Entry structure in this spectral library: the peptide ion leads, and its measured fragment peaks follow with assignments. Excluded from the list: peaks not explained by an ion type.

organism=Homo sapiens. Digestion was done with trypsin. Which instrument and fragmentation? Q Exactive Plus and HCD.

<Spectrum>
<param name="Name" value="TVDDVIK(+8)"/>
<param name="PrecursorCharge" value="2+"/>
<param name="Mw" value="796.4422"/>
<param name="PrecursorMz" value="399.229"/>
<productMz>86.10 88.04 137.12 155.13 173.13 183.11 187.11 201.12 215.10 231.06 250.20 268.21 316.15 330.13 367.28 413.17 429.20 431.18 482.31 579.33 597.33 696.40</productMz>
<height>16 1 6 11 100 2 3 11 2 5 2 16 1 31 6 1 3 2 5 2 44 10</height>
<ann>"immonium L/I" "immonium D" "y1-H2O" "y1" "a2" "b2-H2O" "internal-VD-CO" "b2" "internal-VD" "internal-DD" "y2-H2O" "y2" "b3" "internal-VDD" "y3" "b4-H2O" "internal-VDDV" "b4" "y4" "y5-H2O" "y5" "y6"</ann>
</Spectrum>
P(correct): 99%

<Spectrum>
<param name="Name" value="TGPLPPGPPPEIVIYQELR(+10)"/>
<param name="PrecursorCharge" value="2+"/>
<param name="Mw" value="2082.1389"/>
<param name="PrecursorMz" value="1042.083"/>
<productMz>155.08 183.15 185.13 211.14 227.10 238.12 252.14 256.13 268.17 298.21 341.22 349.19 369.21 438.27 448.25 466.27 602.33 620.34 683.88 717.39 718.38 732.41 760.92 809.45 809.95 814.44 831.46 857.98 930.52 1269.70 1366.77 1463.82 1520.84 1617.89 1618.89 1714.96</productMz>
<height>4 8 2 3 2 2 4 16 2 3 9 3 4 6 2 4 3 3 4 1 2 7 3 5 6 2 3 100 2 4 9 11 7 17 20 17</height>
<ann>"internal-GP" "internal-PL-CO" "y1" "internal-PL" "internal-PE" "b3-H2O" "internal-PPG" "b3" "internal-GPL" "y2" "a4" "internal-PPGP" "b4" "a5" "b5-H2O" "b5" "b7-H2O" "b7" "y11^2" "b8" "y5" "y12^2" "y13^2" "y14^2" "y14^2+i" "b9" "y6" "y15^2" "y7" "y10" "y11" "y12" "y13" "y14" "y14+i" "y15"</ann>
</Spectrum>
P(correct): 99%

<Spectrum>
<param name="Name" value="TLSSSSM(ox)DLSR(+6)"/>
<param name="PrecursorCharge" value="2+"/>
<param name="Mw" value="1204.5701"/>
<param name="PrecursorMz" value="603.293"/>
<productMz>147.08 175.07 181.14 187.14 215.14 251.14 268.17 302.17 381.26 496.29 579.32 594.28 643.32 666.35 730.34 753.38 817.37 840.42 904.41 927.45 973.45 991.45</productMz>
<height>3 3 5 100 22 1 5 3 7 2 2 2 2 6 7 5 9 9 10 50 3 45</height>
<ann>"internal-SS-CO" "internal-SS" "y1" "a2" "b2" "y2-NH3" "y2" "b3" "y3" "y4" "y5-CH4SO" "prec-H2O^2" "y5" "y6-CH4SO" "y6" "y7-CH4SO" "y7" "y8-CH4SO" "y8" "y9-CH4SO" "y9-H2O" "y9"</ann>
</Spectrum>
P(correct): 99%